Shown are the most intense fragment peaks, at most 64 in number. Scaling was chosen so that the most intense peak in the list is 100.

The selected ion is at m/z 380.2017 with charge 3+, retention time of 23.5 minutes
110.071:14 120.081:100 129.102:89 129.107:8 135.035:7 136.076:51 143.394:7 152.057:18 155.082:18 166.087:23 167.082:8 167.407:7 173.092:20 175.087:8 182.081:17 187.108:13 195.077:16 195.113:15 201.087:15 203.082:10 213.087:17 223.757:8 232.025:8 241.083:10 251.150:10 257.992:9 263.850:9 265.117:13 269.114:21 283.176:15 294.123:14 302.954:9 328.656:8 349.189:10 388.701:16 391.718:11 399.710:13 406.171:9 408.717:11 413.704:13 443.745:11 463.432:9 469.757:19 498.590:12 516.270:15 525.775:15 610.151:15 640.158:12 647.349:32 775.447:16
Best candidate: AEYKKLHSY (prob. 99%)
Mods: none
Molecular formula: C53H79N13O15
Theoretical neutral mass: 1137.5819 Da
Mass error: +1.2 ppm
Intensity explained: 25%
Bonds covered: 6 of 8
Protein match: Peroxisomal ATPase PEX1 (PEX1, O43933)
Residues: 194-202
Stretches of unproven order: A1-E2, K5-L6
Explained peaks: 182.081: y1 | 269.114: y2 | 406.171: y3 | 647.349: y5 | 775.447: y6 | 469.757: y7(2+) | 201.087: b2 | 173.092: a2 | 110.071: imm H | 136.076: imm Y

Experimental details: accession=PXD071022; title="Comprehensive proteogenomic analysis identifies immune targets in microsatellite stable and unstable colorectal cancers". Taxon: Homo sapiens. The sample: material: primary tumor tissue (large intestine); clinical group: colorectal adenocarcinoma; extract: HLA class I peptides (W6/32 immunoprecipitation). Protease treatment was omitted before the peptides were measured. The instrument was Orbitrap Ascend.